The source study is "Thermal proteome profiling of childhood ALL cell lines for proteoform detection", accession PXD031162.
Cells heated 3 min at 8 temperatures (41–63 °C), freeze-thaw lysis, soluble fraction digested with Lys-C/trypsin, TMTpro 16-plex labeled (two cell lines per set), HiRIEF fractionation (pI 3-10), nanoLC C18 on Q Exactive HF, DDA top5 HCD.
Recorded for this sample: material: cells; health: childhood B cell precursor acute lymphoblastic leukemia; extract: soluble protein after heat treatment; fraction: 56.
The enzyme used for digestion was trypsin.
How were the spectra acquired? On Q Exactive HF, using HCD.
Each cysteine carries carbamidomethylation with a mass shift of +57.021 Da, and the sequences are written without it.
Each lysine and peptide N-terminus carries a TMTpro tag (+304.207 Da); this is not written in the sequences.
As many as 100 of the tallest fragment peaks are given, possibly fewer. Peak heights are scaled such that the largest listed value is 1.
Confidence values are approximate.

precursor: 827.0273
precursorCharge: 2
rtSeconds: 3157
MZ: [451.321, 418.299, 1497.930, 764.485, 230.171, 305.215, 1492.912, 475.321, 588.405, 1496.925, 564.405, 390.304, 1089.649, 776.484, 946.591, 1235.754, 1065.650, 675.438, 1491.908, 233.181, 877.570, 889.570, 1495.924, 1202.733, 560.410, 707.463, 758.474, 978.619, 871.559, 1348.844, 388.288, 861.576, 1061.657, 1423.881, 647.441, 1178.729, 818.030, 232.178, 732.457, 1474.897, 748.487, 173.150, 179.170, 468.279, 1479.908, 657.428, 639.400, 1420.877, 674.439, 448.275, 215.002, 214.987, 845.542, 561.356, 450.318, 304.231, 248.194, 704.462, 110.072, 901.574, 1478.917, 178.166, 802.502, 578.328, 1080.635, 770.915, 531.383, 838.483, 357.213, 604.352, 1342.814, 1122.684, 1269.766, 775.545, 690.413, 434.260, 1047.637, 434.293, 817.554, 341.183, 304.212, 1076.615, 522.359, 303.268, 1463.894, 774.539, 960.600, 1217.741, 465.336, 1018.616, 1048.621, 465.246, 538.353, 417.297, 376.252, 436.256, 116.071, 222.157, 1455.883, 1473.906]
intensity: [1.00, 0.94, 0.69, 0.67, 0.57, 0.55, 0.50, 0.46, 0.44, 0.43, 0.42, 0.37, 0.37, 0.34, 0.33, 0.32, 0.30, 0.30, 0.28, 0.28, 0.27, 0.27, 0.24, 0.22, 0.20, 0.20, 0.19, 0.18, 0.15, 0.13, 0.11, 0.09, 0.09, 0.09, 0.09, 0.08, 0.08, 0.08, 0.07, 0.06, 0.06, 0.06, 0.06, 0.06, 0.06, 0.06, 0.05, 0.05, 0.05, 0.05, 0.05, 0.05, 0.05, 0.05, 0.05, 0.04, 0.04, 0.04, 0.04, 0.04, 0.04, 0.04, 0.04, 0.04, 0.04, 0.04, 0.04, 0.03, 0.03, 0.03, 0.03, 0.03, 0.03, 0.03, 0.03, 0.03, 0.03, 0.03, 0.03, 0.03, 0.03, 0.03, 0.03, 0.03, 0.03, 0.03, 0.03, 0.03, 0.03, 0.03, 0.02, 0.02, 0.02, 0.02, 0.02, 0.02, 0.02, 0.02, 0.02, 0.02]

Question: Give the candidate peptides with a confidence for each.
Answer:
#1 LGLSTLGE[Methyl]LK (prob. 90%)

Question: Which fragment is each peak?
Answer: intact tag at 305.215, a1 at 390.304, b1 at 418.299, y1-NH3 at 434.293, y1 at 451.321, b2 at 475.321, a3 at 560.410, y2 at 564.405, b3 at 588.405, a4 at 647.441, b4-H2O at 657.428, b4 at 675.438, y3 at 707.463, a5 at 748.487, b5-H2O at 758.474, y4 at 764.485, b5 at 776.484, parent-H2O²⁺ at 818.030, a6 at 861.576, b6-H2O at 871.559, y5 at 877.570, b6 at 889.570, b7 at 946.591, y6-H2O at 960.600, y6 at 978.619, y7-H2O at 1047.637, y7-NH3 at 1048.621, a8 at 1061.657, y7 at 1065.650, b8 at 1089.649, y8 at 1178.729, b9 at 1202.733, y9-H2O at 1217.741, y9 at 1235.754

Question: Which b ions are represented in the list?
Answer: b1, b2, b3, b4, b5, b6, b7, b8 and b9.

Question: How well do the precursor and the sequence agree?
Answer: We calculate m/z 827.0258, so the error is +1.9 ppm.

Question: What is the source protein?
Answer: Tumor protein D54 (TPD52L2, O43399), residues 81 to 90.